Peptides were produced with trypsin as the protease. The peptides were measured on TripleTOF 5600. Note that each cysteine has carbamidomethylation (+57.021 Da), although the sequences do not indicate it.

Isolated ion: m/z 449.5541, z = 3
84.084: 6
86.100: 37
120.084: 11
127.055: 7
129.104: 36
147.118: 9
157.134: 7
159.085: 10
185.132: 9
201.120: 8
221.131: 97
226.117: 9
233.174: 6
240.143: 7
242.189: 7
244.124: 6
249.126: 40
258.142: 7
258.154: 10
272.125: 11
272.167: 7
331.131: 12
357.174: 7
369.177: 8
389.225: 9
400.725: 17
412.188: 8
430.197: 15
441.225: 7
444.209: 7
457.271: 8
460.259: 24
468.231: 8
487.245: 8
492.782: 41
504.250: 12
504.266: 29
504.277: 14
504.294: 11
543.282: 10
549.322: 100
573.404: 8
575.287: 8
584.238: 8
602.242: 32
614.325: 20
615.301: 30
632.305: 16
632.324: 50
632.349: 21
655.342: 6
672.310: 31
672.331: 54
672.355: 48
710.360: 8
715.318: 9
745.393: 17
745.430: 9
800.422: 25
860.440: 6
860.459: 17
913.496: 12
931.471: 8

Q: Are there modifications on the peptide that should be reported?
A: Negative.

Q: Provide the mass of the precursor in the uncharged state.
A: Neutral mass = 3 × (m/z − 1.00728) = 1345.640 Da.

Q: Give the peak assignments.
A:
| m/z | ion |
|---|---|
| 504.266 | y4 |
| 632.324 | y5 |
| 860.440 | y7 |
| 931.471 | y8 |
| 272.125 | b3 |
| 602.242 | b7 |
| 715.318 | b8 |
| 258.142 | y2-H2O |
| 487.245 | y4-NH3 |
| 244.124 | y4-NH3++ |
| 615.301 | y5-NH3 |
| 584.238 | b7-H2O |

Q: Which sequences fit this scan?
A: GDVGSADIQDLEK [0.99]

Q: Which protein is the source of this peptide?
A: Signal recognition particle receptor subunit beta (SRPRB, Q9Y5M8), residues 253 to 265.

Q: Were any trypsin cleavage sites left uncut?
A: No.

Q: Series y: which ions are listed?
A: y4, y5, y7 and y8.